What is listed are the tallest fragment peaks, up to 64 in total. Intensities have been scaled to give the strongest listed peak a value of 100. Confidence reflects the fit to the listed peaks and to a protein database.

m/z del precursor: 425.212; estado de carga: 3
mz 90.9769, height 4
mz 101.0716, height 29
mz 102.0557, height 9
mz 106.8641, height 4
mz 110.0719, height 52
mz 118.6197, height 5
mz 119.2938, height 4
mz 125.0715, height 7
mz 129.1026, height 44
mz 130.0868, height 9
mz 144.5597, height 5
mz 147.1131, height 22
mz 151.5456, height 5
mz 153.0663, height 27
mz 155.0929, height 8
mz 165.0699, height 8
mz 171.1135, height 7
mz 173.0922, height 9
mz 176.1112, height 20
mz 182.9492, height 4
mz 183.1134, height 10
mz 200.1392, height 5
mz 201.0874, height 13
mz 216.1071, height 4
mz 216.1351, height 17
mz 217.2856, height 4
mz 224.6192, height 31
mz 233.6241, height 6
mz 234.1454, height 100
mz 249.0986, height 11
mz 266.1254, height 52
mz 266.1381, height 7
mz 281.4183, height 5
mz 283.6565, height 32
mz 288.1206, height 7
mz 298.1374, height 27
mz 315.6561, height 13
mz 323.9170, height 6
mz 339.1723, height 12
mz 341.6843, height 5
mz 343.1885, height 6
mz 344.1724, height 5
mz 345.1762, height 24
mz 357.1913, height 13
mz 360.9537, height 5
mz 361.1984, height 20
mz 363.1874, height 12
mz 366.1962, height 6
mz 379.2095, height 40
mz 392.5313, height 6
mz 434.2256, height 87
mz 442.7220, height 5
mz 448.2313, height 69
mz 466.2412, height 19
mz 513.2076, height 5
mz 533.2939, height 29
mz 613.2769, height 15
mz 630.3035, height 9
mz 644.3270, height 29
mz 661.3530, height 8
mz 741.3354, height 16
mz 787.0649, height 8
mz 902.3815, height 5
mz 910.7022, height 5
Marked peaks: 101.07 [imm. Q]; 102.06 [imm. E]; 110.07 [imm. H]; 129.10 [y1-H2O]; 130.09 [y1-NH3]; 147.11 [y1]; 171.11 [int(VA)]; 173.09 [y3-H2O 2+]; 201.09 [int(AE)]; 216.14 [y2-H2O]; 224.62 [b4-H2O 2+]; 233.62 [b4 2+]; 234.15 [y2]; 249.10 [b2-NH3]; 266.13 [b2]; 288.12 [int(AES)]; 298.14 [b5-H2O 2+]; 345.18 [y3-H2O]; 361.20 [b3-H2O]; 363.19 [y3]; 379.21 [b3]; 434.23 [y4]; 448.23 [b4-H2O]; 466.24 [b4]; 533.29 [y5]; 613.28 [b5]; 644.33 [y6-NH3]; 661.35 [y6]; 741.34 [b6]
Call: HQISM(ox)QVAESK, 99%
Modifications: oxidation on M5
Neutral mass: 1272.614 Da
Residues whose order the peaks leave open: H1-Q2

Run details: This sample is of Dicentrarchus labrax origin. The sample: material: liver; time: 85 days of feeding. The peptides result from digestion with trypsin. Instrument: Q Exactive.